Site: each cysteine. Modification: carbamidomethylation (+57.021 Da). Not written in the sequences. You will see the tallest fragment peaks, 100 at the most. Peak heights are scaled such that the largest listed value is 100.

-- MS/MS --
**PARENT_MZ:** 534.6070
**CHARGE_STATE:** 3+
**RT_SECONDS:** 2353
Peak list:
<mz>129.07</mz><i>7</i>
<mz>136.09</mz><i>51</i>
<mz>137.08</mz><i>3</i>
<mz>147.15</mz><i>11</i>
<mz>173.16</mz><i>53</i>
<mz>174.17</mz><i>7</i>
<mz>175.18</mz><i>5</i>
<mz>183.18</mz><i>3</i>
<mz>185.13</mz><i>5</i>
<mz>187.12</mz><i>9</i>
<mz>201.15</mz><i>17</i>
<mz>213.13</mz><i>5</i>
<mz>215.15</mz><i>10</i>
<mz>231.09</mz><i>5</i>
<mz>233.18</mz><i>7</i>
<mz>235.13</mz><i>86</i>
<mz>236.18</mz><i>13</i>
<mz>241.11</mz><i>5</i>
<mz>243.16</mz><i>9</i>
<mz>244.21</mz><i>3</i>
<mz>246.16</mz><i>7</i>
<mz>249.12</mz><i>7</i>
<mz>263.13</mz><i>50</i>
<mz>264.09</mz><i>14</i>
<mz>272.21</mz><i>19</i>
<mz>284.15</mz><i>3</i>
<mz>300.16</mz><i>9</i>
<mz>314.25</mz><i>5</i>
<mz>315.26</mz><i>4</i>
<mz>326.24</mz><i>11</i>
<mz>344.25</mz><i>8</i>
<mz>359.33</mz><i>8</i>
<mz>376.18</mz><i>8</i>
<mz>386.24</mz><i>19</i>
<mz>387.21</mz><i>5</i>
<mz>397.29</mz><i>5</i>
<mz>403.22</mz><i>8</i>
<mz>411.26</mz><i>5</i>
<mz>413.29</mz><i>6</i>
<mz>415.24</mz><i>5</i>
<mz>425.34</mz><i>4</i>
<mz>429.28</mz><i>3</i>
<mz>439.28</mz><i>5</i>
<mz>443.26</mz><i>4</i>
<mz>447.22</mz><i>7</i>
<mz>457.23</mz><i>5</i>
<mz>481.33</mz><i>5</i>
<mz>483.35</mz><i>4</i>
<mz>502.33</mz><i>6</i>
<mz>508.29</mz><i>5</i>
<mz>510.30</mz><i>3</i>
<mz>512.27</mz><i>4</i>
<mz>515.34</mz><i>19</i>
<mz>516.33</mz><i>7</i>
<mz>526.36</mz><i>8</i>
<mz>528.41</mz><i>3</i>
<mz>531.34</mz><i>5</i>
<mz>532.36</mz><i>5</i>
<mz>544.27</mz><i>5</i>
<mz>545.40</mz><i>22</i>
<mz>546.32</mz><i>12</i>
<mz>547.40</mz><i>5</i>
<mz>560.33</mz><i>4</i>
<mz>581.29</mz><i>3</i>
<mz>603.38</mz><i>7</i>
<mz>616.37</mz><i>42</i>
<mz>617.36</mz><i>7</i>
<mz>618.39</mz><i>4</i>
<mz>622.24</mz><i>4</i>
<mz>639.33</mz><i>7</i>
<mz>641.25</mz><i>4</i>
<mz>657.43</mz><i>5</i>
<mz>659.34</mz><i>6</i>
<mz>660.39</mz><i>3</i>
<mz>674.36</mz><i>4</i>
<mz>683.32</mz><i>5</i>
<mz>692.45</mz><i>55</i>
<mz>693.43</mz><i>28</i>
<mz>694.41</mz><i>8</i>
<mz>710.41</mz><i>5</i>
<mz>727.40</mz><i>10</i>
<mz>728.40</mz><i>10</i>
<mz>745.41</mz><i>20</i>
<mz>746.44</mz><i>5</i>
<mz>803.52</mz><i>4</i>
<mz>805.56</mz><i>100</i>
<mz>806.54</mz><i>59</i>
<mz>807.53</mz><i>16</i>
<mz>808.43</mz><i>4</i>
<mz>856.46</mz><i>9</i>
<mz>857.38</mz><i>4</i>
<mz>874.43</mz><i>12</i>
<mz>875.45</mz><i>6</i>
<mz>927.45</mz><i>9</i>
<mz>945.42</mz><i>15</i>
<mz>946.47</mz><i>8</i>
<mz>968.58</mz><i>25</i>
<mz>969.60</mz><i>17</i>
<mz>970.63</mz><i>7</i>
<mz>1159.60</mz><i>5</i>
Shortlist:
  SILETLAEETENPR	99%
Modifications: none
Monoisotopic mass: 1600.7944 Da
Mass error: +3.0 ppm
Order not fixed by the main ion series: S1-I2, T5-L6, P13-R14
Peak assignments:
- y2, 272.21
- y3, 386.24
- y4, 515.34
- y5, 616.37
- y6, 745.41
- y7, 874.43
- y8, 945.42
- y10, 1159.60
- b2, 201.15
- b3, 314.25
- b4, 443.26
- b6, 657.43
- y6-18, 727.40
- y7-18, 856.46
- y8-18, 927.45
- y12-18^2+, 692.45
- b2-18, 183.18
- b5-18, 526.36
- b7-18, 710.41
- b9-18, 968.58
- a2, 173.16
- y3 isotope, 387.21
- y5 isotope, 617.36
- y6 isotope, 746.44
- y7-18 isotope, 857.38
- y7 isotope, 875.45
- y8 isotope, 946.47
- b9-18 isotope, 969.60

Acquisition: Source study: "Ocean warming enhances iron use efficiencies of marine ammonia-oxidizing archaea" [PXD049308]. Derived from Nitrosopumilus maritimus SCM1. Experimental condition: strain: SCM1; material: whole cells; medium: trace metal clean medium with 1 mM ammonia. The peptides result from digestion with trypsin. Instrument of acquisition: Orbitrap Fusion. Low-resolution MS/MS; allow 0.5 m/z on fragment masses.